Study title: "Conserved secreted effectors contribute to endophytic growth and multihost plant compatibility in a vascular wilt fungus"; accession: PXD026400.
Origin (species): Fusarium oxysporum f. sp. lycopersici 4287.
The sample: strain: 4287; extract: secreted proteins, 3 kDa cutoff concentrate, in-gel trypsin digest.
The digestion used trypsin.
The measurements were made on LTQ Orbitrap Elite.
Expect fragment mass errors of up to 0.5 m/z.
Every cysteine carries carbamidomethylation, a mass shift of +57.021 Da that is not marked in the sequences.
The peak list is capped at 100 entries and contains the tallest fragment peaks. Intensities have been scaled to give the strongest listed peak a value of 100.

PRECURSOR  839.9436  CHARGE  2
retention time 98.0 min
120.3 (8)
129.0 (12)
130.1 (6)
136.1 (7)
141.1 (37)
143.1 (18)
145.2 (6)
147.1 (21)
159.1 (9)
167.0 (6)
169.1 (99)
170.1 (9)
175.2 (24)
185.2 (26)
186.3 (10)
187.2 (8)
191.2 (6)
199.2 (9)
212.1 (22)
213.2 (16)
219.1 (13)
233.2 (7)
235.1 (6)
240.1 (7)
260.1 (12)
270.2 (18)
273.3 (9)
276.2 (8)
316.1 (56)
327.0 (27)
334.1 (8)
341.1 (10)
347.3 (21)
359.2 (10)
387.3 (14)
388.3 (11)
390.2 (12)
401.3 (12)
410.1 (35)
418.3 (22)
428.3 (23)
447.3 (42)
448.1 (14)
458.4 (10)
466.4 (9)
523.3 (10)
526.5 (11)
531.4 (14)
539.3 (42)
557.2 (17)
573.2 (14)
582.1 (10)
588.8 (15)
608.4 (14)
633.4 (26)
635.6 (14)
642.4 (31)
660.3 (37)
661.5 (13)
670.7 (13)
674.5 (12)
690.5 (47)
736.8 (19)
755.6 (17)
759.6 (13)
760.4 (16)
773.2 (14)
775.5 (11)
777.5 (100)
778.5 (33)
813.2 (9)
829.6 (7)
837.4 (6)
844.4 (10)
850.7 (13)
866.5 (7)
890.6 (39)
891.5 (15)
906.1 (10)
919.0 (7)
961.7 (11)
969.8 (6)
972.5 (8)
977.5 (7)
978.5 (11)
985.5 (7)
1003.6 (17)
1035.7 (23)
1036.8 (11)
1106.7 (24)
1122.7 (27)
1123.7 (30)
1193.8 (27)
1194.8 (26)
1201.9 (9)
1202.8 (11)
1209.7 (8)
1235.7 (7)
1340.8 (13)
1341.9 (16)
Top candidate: GIPAFASGQDGFLASLK - 99%
Elemental formula: C77H119N19O23
Calculated mass: 1677.8726 Da
Share of listed intensity explained: 19%
Protein match: Amidase domain-containing protein (FOXG_11632, A0A0J9WR52)
Taxon: Fusarium oxysporum
Order not shown by the fragments: G1-A4, D10-F12
Peak annotations:
ion	m/z
y1	147.1
y2	260.1
y3	347.3
y4	418.3
y5	531.4
y8	850.7
y9	978.5
y10	1035.7
y11	1122.7
y12	1193.8
y13	1340.8
b6	557.2
b9	829.6
y4-NH3	401.3
b6-H2O	539.3
a2	143.1
a3	240.1
a5	458.4
imm F	120.3
y10 isotope	1036.8